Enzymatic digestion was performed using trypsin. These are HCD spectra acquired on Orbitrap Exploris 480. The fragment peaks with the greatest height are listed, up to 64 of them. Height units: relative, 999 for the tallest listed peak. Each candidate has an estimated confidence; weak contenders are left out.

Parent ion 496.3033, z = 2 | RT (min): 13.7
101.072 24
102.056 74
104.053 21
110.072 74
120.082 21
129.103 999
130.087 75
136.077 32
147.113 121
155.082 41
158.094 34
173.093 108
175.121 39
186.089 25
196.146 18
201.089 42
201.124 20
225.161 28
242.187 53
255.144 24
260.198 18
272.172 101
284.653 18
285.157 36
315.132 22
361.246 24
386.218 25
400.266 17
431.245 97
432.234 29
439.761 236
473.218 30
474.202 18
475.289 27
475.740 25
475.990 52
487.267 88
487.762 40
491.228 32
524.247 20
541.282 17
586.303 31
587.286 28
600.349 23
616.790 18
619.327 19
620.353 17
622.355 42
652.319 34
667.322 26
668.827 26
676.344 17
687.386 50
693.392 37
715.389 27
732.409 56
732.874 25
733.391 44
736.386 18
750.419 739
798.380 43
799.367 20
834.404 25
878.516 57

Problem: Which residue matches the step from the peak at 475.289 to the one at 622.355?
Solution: Gap 147.066: phenylalanine (F), residue mass 147.068.

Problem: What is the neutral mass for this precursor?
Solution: Taking the proton mass 1.00728 off the m/z and then multiplying by 2 gives 990.592 Da.

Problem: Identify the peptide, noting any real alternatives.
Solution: LKGAFNTIK - 99%

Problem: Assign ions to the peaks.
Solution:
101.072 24 unassigned
102.056 74 unassigned
104.053 21 unassigned
110.072 74 unassigned
120.082 21 immonium F
129.103 999 y1-H2O
130.087 75 y1-NH3
136.077 32 unassigned
147.113 121 y1
155.082 41 unassigned
158.094 34 unassigned
173.093 108 unassigned
175.121 39 unassigned
186.089 25 unassigned
196.146 18 unassigned
201.089 42 unassigned
201.124 20 unassigned
225.161 28 b2-NH3
242.187 53 b2
255.144 24 unassigned
260.198 18 y2
272.172 101 unassigned
284.653 18 unassigned
285.157 36 unassigned
315.132 22 unassigned
361.246 24 y3
386.218 25 unassigned
400.266 17 unassigned
431.245 97 y8-NH3++
432.234 29 unassigned
439.761 236 y8++
473.218 30 unassigned
474.202 18 unassigned
475.289 27 y4
475.740 25 unassigned
475.990 52 unassigned
487.267 88 unassigned
487.762 40 unassigned
491.228 32 unassigned
524.247 20 unassigned
541.282 17 unassigned
586.303 31 unassigned
587.286 28 unassigned
600.349 23 unassigned
616.790 18 unassigned
619.327 19 unassigned
620.353 17 unassigned
622.355 42 y5
652.319 34 unassigned
667.322 26 unassigned
668.827 26 unassigned
676.344 17 unassigned
687.386 50 unassigned
693.392 37 y6
715.389 27 unassigned
732.409 56 b7
732.874 25 unassigned
733.391 44 y7-NH3
736.386 18 unassigned
750.419 739 y7
798.380 43 unassigned
799.367 20 unassigned
834.404 25 unassigned
878.516 57 y8

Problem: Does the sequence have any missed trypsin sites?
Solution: Missed sites: 1, after K2.

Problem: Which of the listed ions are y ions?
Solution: y1, y2, y3, y4, y5, y6, y7 and y8.

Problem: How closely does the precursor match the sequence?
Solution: The calculated m/z equals 496.3004; accordingly, the error equals +5.9 ppm.

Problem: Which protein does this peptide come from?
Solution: 3-oxoacyl-[acyl-carrier-protein] reductase (SAMN02745219_01234, A0A1M6EL22, Desulfofundulus thermosubterraneus), residues 115 to 123.